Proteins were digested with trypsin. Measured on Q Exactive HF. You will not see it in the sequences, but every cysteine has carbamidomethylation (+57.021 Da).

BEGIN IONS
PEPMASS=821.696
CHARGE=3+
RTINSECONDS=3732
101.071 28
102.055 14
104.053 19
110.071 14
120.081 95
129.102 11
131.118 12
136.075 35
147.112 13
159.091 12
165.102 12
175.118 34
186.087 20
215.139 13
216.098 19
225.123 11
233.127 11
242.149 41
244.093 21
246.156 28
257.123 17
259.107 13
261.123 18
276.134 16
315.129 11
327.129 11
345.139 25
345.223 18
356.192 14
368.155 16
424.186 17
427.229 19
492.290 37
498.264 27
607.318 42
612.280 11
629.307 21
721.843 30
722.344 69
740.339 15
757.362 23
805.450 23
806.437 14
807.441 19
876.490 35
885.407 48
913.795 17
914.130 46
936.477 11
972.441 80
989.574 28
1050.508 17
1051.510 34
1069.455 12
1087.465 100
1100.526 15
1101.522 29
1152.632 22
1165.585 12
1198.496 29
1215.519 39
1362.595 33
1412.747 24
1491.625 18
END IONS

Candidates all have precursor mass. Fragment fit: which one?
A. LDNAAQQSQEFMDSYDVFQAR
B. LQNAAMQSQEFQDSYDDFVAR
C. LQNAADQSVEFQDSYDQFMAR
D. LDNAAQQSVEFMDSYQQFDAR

The answer is B.

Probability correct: 90%
Assignments: 1087.465 y9, 120.081 immonium F, 722.344 y6, 885.407 y7, 607.318 y5, 242.149 b2, 1215.519 y10, 492.290 y4, 136.075 immonium Y, 175.118 y1, 1362.595 y11, 1198.496 y10-NH3, 246.156 y2, 101.071 immonium Q, 498.264 b5, 345.139 int. SQE, 757.362 b7, 244.093 int. QD, 629.307 b6, 186.087 int. NA, 216.098 int. QS, 104.053 immonium M, 427.229 b4, 345.223 y3, 257.123 int. NAA, 276.134 int. FQ, 740.339 b7-NH3, 356.192 b3, 102.055 immonium E, 1069.455 y9-H2O, 612.280 b6-NH3, 225.123 b2-NH3, 327.129 int. SQE-H2O